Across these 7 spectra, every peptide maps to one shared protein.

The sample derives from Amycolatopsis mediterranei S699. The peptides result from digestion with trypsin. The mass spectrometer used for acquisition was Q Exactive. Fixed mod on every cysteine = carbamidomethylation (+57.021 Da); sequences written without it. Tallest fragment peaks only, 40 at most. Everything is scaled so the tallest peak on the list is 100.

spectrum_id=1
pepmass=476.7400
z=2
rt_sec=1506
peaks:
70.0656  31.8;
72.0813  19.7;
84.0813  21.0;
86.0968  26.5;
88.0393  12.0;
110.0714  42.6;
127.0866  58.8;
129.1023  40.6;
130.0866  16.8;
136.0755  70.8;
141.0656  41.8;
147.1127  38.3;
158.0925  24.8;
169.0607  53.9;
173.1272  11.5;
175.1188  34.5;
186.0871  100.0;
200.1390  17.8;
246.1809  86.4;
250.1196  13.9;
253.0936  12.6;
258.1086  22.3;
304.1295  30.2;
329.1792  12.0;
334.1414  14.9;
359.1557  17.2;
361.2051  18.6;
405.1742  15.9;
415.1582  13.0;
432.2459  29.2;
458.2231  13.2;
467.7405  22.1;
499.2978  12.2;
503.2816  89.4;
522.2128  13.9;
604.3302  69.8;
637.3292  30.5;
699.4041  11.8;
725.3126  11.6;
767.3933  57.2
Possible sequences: {"ANYTAADVK": "99%"}
Fragment annotation:
- 72.0813: imm. V
- 84.0813: imm. K-NH3
- 88.0393: imm. D
- 129.1023: y1-H2O+
- 130.0866: y1-NH3+
- 136.0755: imm. Y
- 147.1127: y1+
- 158.0925: a2+
- 169.0607: b2-NH3+
- 186.0871: b2+
- 246.1809: y2+
- 258.1086: int. AAD
- 359.1557: int. TAAD
- 361.2051: y3+
- 432.2459: y4+
- 503.2816: y5+
- 604.3302: y6+
- 767.3933: y7+

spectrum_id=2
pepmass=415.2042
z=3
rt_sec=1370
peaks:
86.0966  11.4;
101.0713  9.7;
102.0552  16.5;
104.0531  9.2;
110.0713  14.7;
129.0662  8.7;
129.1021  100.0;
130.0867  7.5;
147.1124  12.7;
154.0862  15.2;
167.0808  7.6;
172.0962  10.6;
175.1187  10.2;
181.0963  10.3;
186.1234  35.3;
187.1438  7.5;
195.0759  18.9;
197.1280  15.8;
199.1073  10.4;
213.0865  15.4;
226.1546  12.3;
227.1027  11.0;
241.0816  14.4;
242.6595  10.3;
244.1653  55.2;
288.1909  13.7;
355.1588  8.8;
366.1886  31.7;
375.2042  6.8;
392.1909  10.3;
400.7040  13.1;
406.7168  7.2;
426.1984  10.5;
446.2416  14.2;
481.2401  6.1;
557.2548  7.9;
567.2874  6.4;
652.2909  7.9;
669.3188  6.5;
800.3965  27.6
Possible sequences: {"EEGKPEQAMPK": "99%"}
Fragment annotation:
- 101.0713: imm. Q
- 102.0552: a1+
- 104.0531: imm. M
- 129.1021: y1-H2O+
- 130.0867: y1-NH3+
- 147.1124: y1+
- 226.1546: y2-H2O+
- 241.0816: b2-H2O+
- 244.1653: y2+
- 355.1588: int. PEQ
- 375.2042: y3+
- 392.1909: y7-NH3++
- 400.7040: y7++
- 426.1984: b4-H2O+
- 446.2416: y4+
- 652.2909: b6-H2O+
- 800.3965: y7+

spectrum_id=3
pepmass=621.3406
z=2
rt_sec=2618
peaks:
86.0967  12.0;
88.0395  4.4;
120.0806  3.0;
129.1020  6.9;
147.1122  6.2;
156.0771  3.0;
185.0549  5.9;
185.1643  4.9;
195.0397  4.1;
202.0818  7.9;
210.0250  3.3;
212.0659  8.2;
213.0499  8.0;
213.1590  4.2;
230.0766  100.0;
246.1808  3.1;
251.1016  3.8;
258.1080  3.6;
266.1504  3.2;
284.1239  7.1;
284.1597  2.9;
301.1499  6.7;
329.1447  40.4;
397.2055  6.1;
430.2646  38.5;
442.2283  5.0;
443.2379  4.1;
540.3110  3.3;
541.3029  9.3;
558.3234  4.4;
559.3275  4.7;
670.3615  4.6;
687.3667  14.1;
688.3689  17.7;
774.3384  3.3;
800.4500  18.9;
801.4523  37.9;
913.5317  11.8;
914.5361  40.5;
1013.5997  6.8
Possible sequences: {"DNVLLEQPSVK": "99%"}
Fragment annotation:
- 86.0967: imm. L/I
- 88.0395: a1+
- 129.1020: y1-H2O+
- 147.1122: y1+
- 185.1643: int. VL-CO
- 202.0818: a2+
- 212.0659: b2-H2O+
- 213.0499: b2-NH3+
- 213.1590: int. VL
- 230.0766: b2+
- 246.1808: y2+
- 258.1080: int. EQ
- 266.1504: int. PSV-H2O
- 284.1597: int. PSV
- 301.1499: a3+
- 329.1447: b3+
- 430.2646: y4+
- 442.2283: b4+
- 540.3110: y5-H2O+
- 558.3234: y5+
- 687.3667: y6+
- 800.4500: y7+
- 913.5317: y8+

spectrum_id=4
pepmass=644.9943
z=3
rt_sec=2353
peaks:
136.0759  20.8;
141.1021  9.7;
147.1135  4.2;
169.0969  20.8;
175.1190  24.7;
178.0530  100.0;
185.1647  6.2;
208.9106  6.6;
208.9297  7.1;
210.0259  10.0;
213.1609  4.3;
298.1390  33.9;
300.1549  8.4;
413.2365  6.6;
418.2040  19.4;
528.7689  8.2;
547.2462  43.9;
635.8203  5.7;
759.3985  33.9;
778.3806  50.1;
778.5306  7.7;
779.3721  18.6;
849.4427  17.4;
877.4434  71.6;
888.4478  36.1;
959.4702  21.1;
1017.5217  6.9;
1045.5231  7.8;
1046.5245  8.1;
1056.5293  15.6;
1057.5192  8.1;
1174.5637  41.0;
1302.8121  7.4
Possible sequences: {"YLTRDEVPAEIVENER": "99%"}
Fragment annotation:
- 136.0759: imm. Y
- 141.1021: int. PA-CO
- 169.0969: int. PA
- 175.1190: y1+
- 185.1647: int. IV-CO
- 213.1609: int. IV
- 298.1390: int. PAE
- 413.2365: int. AEIV
- 418.2040: y3+
- 528.7689: y9++
- 547.2462: y4+
- 635.8203: b11-NH3++
- 759.3985: y6+
- 778.3806: b6+
- 849.4427: a7+
- 877.4434: b7+
- 888.4478: y7+
- 959.4702: y8+
- 1045.5231: b9+
- 1046.5245: b9+ 13C
- 1056.5293: y9+
- 1174.5637: b10+

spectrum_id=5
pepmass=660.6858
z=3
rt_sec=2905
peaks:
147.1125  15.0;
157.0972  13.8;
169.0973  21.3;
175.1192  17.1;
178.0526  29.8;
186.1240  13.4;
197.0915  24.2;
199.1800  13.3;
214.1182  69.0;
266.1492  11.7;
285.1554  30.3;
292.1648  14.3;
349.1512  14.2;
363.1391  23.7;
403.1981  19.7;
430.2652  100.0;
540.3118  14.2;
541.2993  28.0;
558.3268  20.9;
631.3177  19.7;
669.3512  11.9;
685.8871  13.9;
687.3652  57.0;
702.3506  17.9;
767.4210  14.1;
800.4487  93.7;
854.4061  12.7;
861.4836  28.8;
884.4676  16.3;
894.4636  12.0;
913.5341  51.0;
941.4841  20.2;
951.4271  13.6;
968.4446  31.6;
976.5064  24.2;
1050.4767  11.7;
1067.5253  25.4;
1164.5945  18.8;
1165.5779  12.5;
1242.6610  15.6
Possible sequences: {"VNAYYKDNVLLEQPSVK": "99%"}
Fragment annotation:
- 147.1125: y1+
- 186.1240: a2+
- 197.0915: b2-NH3+
- 214.1182: b2+
- 285.1554: b3+
- 292.1648: int. YK
- 349.1512: int. NAY
- 430.2652: y4+
- 540.3118: y5-H2O+
- 541.2993: y5-NH3+
- 558.3268: y5+
- 669.3512: y6-H2O+
- 687.3652: y6+
- 800.4487: y7+
- 854.4061: b7+
- 913.5341: y8+
- 951.4271: b8-NH3+
- 968.4446: b8+

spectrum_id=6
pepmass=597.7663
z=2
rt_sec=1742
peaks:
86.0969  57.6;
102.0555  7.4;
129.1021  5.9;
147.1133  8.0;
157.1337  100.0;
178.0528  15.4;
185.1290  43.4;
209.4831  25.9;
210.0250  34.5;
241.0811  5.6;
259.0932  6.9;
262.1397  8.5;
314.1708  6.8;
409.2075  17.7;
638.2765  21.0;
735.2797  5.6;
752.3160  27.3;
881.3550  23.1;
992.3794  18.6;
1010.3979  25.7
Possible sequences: {"ALEENGGDFDK": "99%"}
Fragment annotation:
- 86.0969: imm. L/I
- 102.0555: imm. E
- 129.1021: y1-H2O+
- 147.1133: y1+
- 157.1337: a2+
- 185.1290: b2+
- 241.0811: int. EE-H2O
- 259.0932: int. EE
- 262.1397: y2+
- 314.1708: b3+
- 409.2075: y3+
- 638.2765: y6+
- 735.2797: y7-NH3+
- 752.3160: y7+
- 881.3550: y8+
- 992.3794: y9-H2O+
- 1010.3979: y9+

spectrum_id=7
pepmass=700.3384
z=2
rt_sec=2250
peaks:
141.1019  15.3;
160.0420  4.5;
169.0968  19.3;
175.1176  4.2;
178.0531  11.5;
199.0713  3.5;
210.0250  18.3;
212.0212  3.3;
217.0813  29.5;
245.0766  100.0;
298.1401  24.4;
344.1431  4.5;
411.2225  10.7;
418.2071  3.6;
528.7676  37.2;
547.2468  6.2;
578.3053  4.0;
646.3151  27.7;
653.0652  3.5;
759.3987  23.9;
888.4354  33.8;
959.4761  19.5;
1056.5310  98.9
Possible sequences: {"DEVPAEIVENER": "99%"}
Fragment annotation:
- 141.1019: int. PA-CO
- 169.0968: int. PA
- 175.1176: y1+
- 217.0813: a2+
- 245.0766: b2+
- 298.1401: int. PAE
- 344.1431: b3+
- 411.2225: int. PAEI
- 418.2071: y3+
- 528.7676: y9++
- 547.2468: y4+
- 578.3053: y10++
- 646.3151: y5+
- 759.3987: y6+
- 888.4354: y7+
- 959.4761: y8+
- 1056.5310: y9+

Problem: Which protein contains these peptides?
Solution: Elongation factor Ts (tsf, A0A9R0NTU0).

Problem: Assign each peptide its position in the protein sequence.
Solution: ANYTAADVK (2-10), ALEENGGDFDK (26-36), YLTRDEVPAEIVENER (187-202), DEVPAEIVENER (191-202), EEGKPEQAMPK (211-221), VNAYYKDNVLLEQPSVK (227-243), DNVLLEQPSVK (233-243).

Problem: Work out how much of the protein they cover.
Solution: 24% of the protein: 64 of 271 residues.